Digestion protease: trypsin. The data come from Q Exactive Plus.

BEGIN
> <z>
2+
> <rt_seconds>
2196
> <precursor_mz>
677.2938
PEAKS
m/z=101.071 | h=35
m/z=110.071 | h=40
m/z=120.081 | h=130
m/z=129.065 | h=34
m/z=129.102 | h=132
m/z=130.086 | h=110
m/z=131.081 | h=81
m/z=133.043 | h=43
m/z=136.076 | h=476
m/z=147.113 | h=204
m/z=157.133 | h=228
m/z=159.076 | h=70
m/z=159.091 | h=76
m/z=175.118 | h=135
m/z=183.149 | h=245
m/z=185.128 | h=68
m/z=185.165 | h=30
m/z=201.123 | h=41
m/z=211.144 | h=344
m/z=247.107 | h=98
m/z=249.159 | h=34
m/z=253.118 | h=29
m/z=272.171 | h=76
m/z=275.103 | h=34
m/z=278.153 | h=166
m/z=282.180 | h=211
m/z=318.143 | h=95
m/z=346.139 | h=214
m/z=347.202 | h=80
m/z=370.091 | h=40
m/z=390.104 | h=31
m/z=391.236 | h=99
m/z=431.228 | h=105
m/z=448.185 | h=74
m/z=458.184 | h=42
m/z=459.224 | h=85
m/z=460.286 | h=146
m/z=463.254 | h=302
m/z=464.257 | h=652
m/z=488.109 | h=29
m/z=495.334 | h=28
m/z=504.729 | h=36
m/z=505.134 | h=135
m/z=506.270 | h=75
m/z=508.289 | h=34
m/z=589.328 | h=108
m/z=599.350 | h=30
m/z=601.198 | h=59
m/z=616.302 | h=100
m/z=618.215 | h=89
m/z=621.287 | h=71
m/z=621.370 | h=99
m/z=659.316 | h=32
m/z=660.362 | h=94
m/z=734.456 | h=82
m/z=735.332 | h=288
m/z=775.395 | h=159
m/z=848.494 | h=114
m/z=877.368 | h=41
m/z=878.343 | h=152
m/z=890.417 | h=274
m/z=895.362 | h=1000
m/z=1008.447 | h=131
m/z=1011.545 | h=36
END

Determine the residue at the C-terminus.
K, lysine.

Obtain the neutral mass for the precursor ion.
1352.573 Da. Working: subtract the proton mass 1.00728 from the m/z, then multiply by 2.

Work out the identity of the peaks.
- y1 +K, 147.113
- y2 +M, 278.153
- y3 +L, 391.236
- y4 +D, 506.270
- y5 +D, 621.287
- y6 +N, 735.332
- y7 +C(cam), 895.362
- y7^2, 448.185
- y8 +I, 1008.447
- y8^2, 504.729
- b2 +(pyro)-QY, 275.103
- b3 +A, 346.139
- b4 +I, 459.224
- y1-H2O, 129.102
- y1-NH3, 130.086
- y7-NH3, 878.343
- a2, 247.107
- a3, 318.143
- a4, 431.228
- internal AI-CO, 157.133
- internal AI, 185.128
- internal NDDL, 458.184
- internal C(cam)NDD, 505.134
- Q immonium, 101.071
- C(cam) immonium, 133.043
- Y immonium, 136.076

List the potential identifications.
(pyro)-QYAIC(cam)NDDLMK, 99%

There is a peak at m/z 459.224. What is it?
That peak, m/z 459.224, is b4: the first 4 residues (QYAI), charge 1+.

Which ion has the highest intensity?
Identity of m/z 895.362: y7 - the last 7 residues (CNDDLMK), charge 1+.

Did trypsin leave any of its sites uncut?
There are none.